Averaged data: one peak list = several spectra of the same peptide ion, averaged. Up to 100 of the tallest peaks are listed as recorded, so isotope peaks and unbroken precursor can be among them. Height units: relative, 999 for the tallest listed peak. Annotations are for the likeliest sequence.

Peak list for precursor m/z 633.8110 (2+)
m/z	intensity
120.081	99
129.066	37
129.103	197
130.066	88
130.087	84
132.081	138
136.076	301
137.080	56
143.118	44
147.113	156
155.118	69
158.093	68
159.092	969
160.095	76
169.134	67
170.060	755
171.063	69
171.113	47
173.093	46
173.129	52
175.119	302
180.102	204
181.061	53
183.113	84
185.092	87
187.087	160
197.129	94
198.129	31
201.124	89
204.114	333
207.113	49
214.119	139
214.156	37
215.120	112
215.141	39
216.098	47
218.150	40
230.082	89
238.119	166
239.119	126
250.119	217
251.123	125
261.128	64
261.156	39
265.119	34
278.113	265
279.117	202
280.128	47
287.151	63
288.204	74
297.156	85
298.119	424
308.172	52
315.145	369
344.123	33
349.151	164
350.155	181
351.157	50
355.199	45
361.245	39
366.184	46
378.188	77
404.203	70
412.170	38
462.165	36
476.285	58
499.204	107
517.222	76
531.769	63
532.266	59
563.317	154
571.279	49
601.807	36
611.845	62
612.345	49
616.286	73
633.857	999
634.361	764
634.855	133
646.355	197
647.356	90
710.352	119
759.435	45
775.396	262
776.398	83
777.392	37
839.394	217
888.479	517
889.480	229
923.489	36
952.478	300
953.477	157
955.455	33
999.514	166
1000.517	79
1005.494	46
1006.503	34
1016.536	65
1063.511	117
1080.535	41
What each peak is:
- 175.119: y1 +R
- 288.204: y2 +L
- 476.285: y4 +TS
- 563.317: y5 +S
- 710.352: y6 +M(+15.99)
- 839.394: y7 +E
- 952.478: y8 +I
- 1080.535: y9 +Q
- 315.145: b2 +WQ
- 158.093: y1-NH3
- 646.355: y6-CH4SO
- 775.396: y7-CH4SO
- 888.479: y8-CH4SO
- 1016.536: y9-CH4SO
- 1063.511: y9-NH3
- 531.769: y9-H2O++
- 298.119: b2-NH3
- 287.151: a2
- 601.807: precursor-CH4SO++
- 159.092: immonium W
- 160.095: immonium W isotope
- 532.266: y9-H2O++ isotope
- 647.356: y6-CH4SO isotope
- 776.398: y7-CH4SO isotope
- 777.392: y7-CH4SO 2nd isotope
- 889.480: y8-CH4SO isotope
- 953.477: y8 isotope
ID: WQIEM(+15.99)STSLR (near certain)
PTMs: oxidation on M5 | Chemical formula: C54H87N15O18S | Bonds covered: 8 of 9 | Protein: Anaerobic glycerol-3-phosphate dehydrogenase subunit C (glpC, P0A996) | Position in protein: 374-383 | Protein's organism: Escherichia coli | Residues the ladder does not order: T7-S8

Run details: The sample analysed here came from Escherichia coli. Fragmentation was carried out by HCD.